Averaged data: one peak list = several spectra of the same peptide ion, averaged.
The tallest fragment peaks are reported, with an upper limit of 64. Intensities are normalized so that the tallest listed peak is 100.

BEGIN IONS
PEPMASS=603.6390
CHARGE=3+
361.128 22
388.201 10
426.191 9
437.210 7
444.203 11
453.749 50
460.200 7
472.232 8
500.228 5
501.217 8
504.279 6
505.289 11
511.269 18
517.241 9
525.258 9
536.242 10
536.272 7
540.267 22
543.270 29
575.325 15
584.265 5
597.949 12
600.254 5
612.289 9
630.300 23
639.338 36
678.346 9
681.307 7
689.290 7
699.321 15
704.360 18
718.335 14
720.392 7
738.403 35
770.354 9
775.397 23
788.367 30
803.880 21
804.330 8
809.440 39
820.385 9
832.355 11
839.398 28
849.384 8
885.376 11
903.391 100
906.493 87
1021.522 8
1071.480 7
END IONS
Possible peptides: {"ADKEVSSADPAVVHAEAL": "high, 99%"}
Theoretical neutral mass: 1807.8952 Da
Intensity explained: 77%
Backbone bonds with an ion: 11 of 17
Fragment matches:
y5 540.27
y6 639.34
y7 738.40
y8 809.44
y9 906.49
y9(2+) 453.75
y10 1021.52
b4 444.20
b5 543.27
b6 630.30
b8 788.37
b9 903.39
b11 1071.48
b11(2+) 536.24
b16(2+) 803.88
b17(2+) 839.40
y7-18 720.39
b4-18 426.19
b5-18 525.26
b6-18 612.29
b7-18 699.32
b8-18 770.35
b9-18 885.38
parent-17(3+) 597.95
internal SSAD 361.13
internal VHAE 437.21
internal DKEV 472.23
internal PAVVH 504.28
internal PAVVHA 575.33

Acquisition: The sample comes from Zea mays. The technique used to fragment the peptides was CID.